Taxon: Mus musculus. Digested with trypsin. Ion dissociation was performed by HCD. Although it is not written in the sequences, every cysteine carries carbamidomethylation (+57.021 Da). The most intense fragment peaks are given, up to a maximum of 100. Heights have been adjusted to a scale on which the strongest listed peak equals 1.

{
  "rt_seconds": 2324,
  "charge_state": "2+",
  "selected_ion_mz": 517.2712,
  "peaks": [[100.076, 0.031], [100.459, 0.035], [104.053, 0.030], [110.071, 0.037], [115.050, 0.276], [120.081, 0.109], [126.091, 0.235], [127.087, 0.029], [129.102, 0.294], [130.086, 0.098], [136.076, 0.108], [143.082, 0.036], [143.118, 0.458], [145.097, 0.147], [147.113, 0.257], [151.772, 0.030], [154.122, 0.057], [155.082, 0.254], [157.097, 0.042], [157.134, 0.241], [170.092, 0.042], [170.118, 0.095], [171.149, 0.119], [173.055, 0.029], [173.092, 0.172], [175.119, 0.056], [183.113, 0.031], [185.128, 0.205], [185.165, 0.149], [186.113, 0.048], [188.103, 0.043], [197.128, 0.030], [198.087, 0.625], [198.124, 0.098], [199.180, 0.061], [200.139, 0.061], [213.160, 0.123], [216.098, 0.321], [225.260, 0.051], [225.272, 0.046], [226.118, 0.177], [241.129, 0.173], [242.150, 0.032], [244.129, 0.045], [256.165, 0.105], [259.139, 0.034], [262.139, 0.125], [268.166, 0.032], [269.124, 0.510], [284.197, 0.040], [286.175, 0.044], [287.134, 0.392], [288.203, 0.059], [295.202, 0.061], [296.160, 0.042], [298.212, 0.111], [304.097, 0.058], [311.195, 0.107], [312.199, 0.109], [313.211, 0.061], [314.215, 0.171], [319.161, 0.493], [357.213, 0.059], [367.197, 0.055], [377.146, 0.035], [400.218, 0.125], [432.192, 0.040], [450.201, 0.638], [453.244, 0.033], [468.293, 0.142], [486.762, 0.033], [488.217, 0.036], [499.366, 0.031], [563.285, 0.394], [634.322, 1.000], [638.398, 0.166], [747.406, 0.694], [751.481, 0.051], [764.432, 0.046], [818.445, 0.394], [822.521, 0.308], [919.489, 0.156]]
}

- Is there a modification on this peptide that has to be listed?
  Yes. To report: carbamylation on the N-terminus.

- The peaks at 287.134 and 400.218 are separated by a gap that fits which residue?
  Peak-to-peak difference 113.084; matches leucine or isoleucine (L/I), residue mass 113.084.

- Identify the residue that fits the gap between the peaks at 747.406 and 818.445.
  The gap equals 71.039 and corresponds to alanine (A), which has a residue mass of 71.037.

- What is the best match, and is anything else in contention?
  * [+43.0058]-ATALAIMGDK | 90%

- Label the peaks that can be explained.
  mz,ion
104.053,imm(M)
115.050,b1
129.102,y1-H2O
130.086,y1-NH3
145.097,int(TA-CO)
147.113,y1
155.082,int(TA-H2O)
157.134,int(AL-CO)
173.055,int(GD)
173.092,int(TA)
185.128,int(AL)
188.103,a2
198.087,b2-H2O
216.098,b2
244.129,y2-H2O
256.165,int(ALA)
259.139,a3
262.139,y2
268.166,int(TAL-H2O)
269.124,b3-H2O
286.175,int(TAL)
287.134,b3
298.212,int(LAI)
304.097,int(MGD)
319.161,y3
357.213,int(TALA)
400.218,b4
432.192,y4-H2O
450.201,y4
453.244,b5-H2O
563.285,y5
634.322,y6
747.406,y7
818.445,y8
919.489,y9

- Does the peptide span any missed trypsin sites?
  No, none.

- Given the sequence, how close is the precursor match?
  Against the calculated m/z of 517.2710, the error is +0.5 ppm.

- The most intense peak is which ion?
  Ion: y6. m/z: 634.322. Corresponds to the last 6 residues (AIMGDK), charge 1+.